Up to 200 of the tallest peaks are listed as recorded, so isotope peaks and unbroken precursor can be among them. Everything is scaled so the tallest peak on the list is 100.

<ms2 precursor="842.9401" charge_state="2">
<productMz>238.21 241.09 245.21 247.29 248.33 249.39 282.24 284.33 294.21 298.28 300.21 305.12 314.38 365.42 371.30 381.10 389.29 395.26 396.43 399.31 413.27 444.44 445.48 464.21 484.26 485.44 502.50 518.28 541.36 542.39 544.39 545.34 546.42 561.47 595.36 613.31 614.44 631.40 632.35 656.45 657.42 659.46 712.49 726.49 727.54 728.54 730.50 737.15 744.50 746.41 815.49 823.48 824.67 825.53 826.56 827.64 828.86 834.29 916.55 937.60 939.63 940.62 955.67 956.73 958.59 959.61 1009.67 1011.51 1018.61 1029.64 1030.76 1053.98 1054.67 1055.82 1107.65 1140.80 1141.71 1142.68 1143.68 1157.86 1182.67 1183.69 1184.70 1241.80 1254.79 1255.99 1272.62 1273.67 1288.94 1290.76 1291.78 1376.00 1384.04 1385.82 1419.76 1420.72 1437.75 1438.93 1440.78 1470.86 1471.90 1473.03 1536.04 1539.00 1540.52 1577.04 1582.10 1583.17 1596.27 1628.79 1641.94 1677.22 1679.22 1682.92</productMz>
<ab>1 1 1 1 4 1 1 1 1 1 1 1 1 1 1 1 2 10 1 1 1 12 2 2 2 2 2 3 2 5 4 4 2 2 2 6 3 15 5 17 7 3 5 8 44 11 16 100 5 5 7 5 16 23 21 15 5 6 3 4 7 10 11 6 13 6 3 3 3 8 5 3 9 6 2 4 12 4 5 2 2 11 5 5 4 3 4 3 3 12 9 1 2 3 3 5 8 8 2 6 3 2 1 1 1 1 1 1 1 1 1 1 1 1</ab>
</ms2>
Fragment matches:
727.54	y6
826.56	y7
656.45	y5
631.40	b6
958.59	b9
1290.76	b12
728.54	y6 isotope
1183.69	y10
395.26	y3
940.62	b9-18
1054.67	y9
1291.78	b12 isotope
1438.93	b13 isotope
1437.75	b13
1029.64	b10
939.63	y8
657.42	y5 isotope
1055.82	y9 isotope
1470.86	y13
959.61	b9 isotope
613.31	b6-18
1184.70	y10 isotope
746.41	b7
1420.72	b13-17
1030.76	b10 isotope
632.35	b6 isotope
1143.68	b11
542.39	y4
1254.79	y11
1272.62	b12-18
248.33	y2
1011.51	b10-18
1419.76	b13-18
614.44	b6-18 isotope
1471.90	y13 isotope
396.43	y3 isotope
Peptide matches:
1) ITSEAEDLVANFFPK(+4) | confident
Theoretical neutral mass: 1683.8658 Da | Mass error: -0.1 ppm | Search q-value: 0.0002 | Organism: Homo sapiens

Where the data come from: Source organism: Homo sapiens. Affinity purification of GFP-tagged H/ACA RNP proteins (NAF1, NHP2, GAR1) from inducible HEK293 cells with SILAC labelling against control cells without the tagged protein. The aim is to map the interactome and the assembly intermediates of box H/ACA RNPs. Conditions of this sample: strain: Flp-In T-REx 293; material: cells; time: 3 h induction. The digest was prepared with trypsin. Data were collected on LTQ Orbitrap Elite. Expect fragment mass errors of up to 0.5 m/z.